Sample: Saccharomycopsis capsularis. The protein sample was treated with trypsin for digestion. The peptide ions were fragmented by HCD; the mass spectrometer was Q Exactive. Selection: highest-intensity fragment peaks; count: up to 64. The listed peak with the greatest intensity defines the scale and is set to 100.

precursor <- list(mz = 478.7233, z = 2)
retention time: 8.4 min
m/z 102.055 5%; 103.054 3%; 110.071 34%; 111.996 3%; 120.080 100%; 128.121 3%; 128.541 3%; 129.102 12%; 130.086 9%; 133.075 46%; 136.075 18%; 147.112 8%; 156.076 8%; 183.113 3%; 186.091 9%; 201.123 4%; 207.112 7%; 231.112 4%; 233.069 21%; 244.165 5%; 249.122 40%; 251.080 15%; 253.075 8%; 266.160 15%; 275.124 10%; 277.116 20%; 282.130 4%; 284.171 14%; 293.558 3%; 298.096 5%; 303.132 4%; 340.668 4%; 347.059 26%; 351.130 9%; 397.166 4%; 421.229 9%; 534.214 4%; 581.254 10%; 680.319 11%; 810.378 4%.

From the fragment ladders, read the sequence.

The precursor has m/z 478.7233 and charge 2+, which gives a neutral mass of 955.432 Da.

y series, read from the C-terminus, starting from water plus a proton (19.018):
y1 147.112: +128.094 = K
y2 284.171: +137.059 = H
y3 421.229: +137.058 = H
y4 581.254: +160.025 = C(+57.02)
y5 680.319: +99.065 = V
From the final y ion to the whole peptide (MH+): 276.12 = tentatively E + F, order unknown

The steps fix [276.12 Da]VC[Carbamidomethyl]HHK, where a mass stands for residues that they leave open.

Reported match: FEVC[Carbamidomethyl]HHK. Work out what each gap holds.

276.12 Da is FE, whose residues add up to 276.111.
Total: 955.433 Da calculated, 955.432 Da from the precursor.

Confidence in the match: strong
Annotation: {"102.055": "Imm-E", "110.071": "Imm-H", "120.080": "Imm-F", "129.102": "y1-H2O", "130.086": "y1-NH3", "147.112": "y1", "249.122": "a2", "266.160": "y2-H2O", "275.124": "internal HH", "277.116": "b2", "284.171": "y2", "298.096": "internal C[Carbamidomethyl]H", "340.668": "y5++", "397.166": "internal VC[Carbamidomethyl]H", "421.229": "y3", "581.254": "y4", "680.319": "y5"}